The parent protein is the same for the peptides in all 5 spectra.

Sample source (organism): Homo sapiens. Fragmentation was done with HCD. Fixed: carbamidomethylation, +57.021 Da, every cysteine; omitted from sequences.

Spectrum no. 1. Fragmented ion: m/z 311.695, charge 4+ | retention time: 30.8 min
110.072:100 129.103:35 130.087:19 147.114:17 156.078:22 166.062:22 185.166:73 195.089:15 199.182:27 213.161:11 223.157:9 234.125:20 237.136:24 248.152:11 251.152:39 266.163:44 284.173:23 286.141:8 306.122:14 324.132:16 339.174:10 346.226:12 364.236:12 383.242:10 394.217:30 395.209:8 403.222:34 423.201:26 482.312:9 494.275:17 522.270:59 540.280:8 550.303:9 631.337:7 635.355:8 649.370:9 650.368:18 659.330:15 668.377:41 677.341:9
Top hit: LVLIHGEVVHK
Match probability: 99%
Assigned peaks: 147.114 (y1) | 284.173 (y2) | 383.242 (y3) | 482.312 (y4) | 668.377 (y6) | 403.222 (y7(2+)) | 213.161 (b2) | 129.103 (y1-H2O) | 130.087 (y1-NH3) | 266.163 (y2-H2O) | 650.368 (y6-H2O) | 394.217 (y7-H2O(2+)) | 185.166 (a2) | 195.089 (int. HG) | 223.157 (int. IH-CO) | 237.136 (int. VH) | 251.152 (int. IH) | 286.141 (int. GEV) | 306.122 (int. HGE-H2O) | 324.132 (int. HGE) | 364.236 (int. LIH) | 423.201 (int. HGEV) | 110.072 (immonium H)

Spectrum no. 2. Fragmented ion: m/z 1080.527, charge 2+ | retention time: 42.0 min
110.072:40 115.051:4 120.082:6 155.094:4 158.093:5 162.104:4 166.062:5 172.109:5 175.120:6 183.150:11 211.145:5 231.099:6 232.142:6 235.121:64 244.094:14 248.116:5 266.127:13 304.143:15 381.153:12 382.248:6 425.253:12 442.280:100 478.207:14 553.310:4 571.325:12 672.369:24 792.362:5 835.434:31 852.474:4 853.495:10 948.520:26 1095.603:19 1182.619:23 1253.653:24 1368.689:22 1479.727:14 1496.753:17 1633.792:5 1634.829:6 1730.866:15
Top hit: GGEVSPHQDASFLYTEPLGR
Match probability: 99%
Assigned peaks: 175.120 (y1) | 232.142 (y2) | 442.280 (y4) | 571.325 (y5) | 672.369 (y6) | 835.434 (y7) | 948.520 (y8) | 1095.603 (y9) | 1182.619 (y10) | 1253.653 (y11) | 1368.689 (y12) | 1496.753 (y13) | 1633.792 (y14) | 1730.866 (y15) | 115.051 (b2) | 244.094 (b3) | 792.362 (b8) | 158.093 (y1-NH3) | 425.253 (y4-NH3) | 553.310 (y5-H2O) | 1479.727 (y13-NH3) | 183.150 (int. PL-CO) | 211.145 (int. PL) | 231.099 (int. TE) | 235.121 (int. PH) | 266.127 (int. HQ) | 381.153 (int. HQD) | 478.207 (int. PHQD) | 110.072 (immonium H) | 120.082 (immonium F)

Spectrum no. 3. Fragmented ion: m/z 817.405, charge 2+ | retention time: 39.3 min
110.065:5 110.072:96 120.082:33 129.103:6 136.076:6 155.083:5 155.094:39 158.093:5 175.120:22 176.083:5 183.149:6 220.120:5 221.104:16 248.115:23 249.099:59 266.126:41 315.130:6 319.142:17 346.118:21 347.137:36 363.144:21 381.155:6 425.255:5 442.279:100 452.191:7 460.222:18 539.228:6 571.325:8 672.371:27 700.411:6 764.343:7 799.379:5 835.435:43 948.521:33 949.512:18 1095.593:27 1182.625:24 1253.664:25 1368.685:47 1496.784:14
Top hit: HQDASFLYTEPLGR
Match probability: 99%
Assigned peaks: 175.120 (y1) | 442.279 (y4) | 571.325 (y5) | 672.371 (y6) | 835.435 (y7) | 948.521 (y8) | 1095.593 (y9) | 1182.625 (y10) | 1253.664 (y11) | 1368.685 (y12) | 266.126 (b2) | 381.155 (b3) | 452.191 (b4) | 539.228 (b5) | 799.379 (b7) | 158.093 (y1-NH3) | 425.255 (y4-NH3) | 248.115 (b2-H2O) | 249.099 (b2-NH3) | 363.144 (b3-H2O) | 315.130 (int. QDA) | 110.072 (immonium H) | 120.082 (immonium F) | 136.076 (immonium Y)

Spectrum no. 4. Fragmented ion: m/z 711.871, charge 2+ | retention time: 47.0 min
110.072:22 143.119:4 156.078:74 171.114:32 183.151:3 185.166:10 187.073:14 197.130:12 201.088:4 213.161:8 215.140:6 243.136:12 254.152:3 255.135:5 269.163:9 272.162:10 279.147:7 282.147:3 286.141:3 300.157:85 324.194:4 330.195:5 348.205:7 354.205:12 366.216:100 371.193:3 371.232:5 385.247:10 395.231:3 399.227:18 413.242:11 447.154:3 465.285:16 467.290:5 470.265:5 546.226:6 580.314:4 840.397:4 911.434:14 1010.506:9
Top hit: IGEIVAEMDVPLH
Match probability: 99%
Assigned peaks: 156.078 (y1) | 269.163 (y2) | 366.216 (y3) | 465.285 (y4) | 580.314 (y5) | 840.397 (y7) | 911.434 (y8) | 1010.506 (y9) | 171.114 (b2) | 300.157 (b3) | 413.242 (b4) | 348.205 (y3-H2O) | 282.147 (b3-H2O) | 395.231 (b4-H2O) | 143.119 (a2) | 272.162 (a3) | 385.247 (a4) | 185.166 (int. IV-CO) | 187.073 (int. GE) | 197.130 (int. VP) | 201.088 (int. AE) | 213.161 (int. IV) | 215.140 (int. EI-CO) | 243.136 (int. EI) | 399.227 (int. GEIV) | 110.072 (immonium H)

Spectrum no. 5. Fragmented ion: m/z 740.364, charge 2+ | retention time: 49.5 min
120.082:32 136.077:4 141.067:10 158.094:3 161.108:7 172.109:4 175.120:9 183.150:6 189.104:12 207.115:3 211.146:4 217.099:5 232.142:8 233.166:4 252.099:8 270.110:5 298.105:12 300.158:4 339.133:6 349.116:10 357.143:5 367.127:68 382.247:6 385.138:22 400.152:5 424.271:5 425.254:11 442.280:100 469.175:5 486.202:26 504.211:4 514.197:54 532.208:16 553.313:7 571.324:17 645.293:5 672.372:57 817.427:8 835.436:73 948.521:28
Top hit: [Gln->pyro-Glu]-QDASFLYTEPLGR
Match probability: 99%
Assigned peaks: 175.120 (y1) | 232.142 (y2) | 442.280 (y4) | 571.324 (y5) | 672.372 (y6) | 835.436 (y7) | 948.521 (y8) | 298.105 (b3) | 385.138 (b4) | 532.208 (b5) | 645.293 (b6) | 158.094 (y1-NH3) | 424.271 (y4-H2O) | 425.254 (y4-NH3) | 553.313 (y5-H2O) | 817.427 (y7-H2O) | 367.127 (b4-H2O) | 514.197 (b5-H2O) | 270.110 (a3) | 357.143 (a4) | 504.211 (a5) | 183.150 (int. PL-CO) | 211.146 (int. PL) | 120.082 (immonium F) | 136.077 (immonium Y)

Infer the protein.
Phytanoyl-CoA dioxygenase domain-containing protein 1 (PHYHD1, Q5SRE7).

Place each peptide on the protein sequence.
IGEIVAEMDVPLH (36-48), GGEVSPHQDASFLYTEPLGR (150-169), HQDASFLYTEPLGR (156-169), QDASFLYTEPLGR (157-169), LVLIHGEVVHK (237-247).

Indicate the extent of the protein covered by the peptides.
15% of the sequence (44 out of 291 residues).